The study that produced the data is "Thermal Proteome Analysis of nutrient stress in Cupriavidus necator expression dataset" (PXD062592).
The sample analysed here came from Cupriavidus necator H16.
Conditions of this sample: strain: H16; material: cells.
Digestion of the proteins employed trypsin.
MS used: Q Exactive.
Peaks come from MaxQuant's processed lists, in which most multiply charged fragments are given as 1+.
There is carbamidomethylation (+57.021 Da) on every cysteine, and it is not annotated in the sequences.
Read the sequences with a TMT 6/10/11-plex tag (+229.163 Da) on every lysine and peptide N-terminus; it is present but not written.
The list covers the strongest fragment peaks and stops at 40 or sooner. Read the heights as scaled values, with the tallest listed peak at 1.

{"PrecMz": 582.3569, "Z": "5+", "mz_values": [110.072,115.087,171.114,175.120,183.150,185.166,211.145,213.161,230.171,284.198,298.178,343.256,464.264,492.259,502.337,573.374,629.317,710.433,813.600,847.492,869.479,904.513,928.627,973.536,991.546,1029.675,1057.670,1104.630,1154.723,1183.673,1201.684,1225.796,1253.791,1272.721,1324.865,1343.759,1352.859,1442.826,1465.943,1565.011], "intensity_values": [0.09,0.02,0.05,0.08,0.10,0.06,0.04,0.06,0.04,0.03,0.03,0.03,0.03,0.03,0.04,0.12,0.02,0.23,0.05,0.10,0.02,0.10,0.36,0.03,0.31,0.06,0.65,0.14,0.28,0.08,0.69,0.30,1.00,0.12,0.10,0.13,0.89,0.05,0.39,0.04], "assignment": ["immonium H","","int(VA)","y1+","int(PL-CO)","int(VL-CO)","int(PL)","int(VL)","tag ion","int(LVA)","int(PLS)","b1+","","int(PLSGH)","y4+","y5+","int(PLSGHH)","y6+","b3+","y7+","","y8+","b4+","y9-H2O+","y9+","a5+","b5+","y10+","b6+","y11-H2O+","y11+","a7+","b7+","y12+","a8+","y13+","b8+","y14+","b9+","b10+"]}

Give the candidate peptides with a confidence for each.
LLKDEPVVLVAAPLSGHHATLLR
ID confidence: 0.99

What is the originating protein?
Intracellular poly(3-hydroxybutyrate) depolymerase (phaZ1, Q0KCI0), residues 104 to 126.

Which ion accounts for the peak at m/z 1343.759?
m/z 1343.759 corresponds to y13+, i.e. the last 13 residues (AAPLSGHHATLLR), charge 1+.

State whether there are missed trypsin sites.
The missed-cleavage count is 1, with no cut after K3.